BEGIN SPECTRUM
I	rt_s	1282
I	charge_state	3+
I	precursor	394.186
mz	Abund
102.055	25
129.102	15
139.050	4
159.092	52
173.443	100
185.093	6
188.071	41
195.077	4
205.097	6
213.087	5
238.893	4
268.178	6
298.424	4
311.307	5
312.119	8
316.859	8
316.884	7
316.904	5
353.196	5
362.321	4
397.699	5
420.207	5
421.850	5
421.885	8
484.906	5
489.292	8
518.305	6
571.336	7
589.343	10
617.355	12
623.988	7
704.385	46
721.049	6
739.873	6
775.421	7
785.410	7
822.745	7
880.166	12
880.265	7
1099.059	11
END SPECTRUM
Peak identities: 102.055 [imm(E)], 159.092 [imm(W)], 205.097 [y1], 213.087 [b2-64], 489.292 [y3], 617.355 [y4], 704.385 [y5], 775.421 [y6]
Proposed sequence: M(ox)EEASQRKW
Match confidence: secure, 99%
Modified residues: oxidation on M1
Theoretical neutral mass: 1179.5343 Da
Matched intensity: 32%
Protein: Cyclin-dependent kinase inhibitor 1B (CDKN1B, P46527)
Protein positions: 52-60
Protein's organism: Homo sapiens
Precursor neutral mass: 1179.536 Da
Order taken from the database: M1-E3, R7-K8

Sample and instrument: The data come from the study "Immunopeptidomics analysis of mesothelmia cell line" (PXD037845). Sample origin: Homo sapiens. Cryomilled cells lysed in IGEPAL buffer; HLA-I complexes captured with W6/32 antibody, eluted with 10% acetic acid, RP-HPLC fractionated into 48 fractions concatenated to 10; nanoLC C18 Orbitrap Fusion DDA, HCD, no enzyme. The peptides under study were measured in the absence of a protease digestion step. Data were collected on Orbitrap Fusion.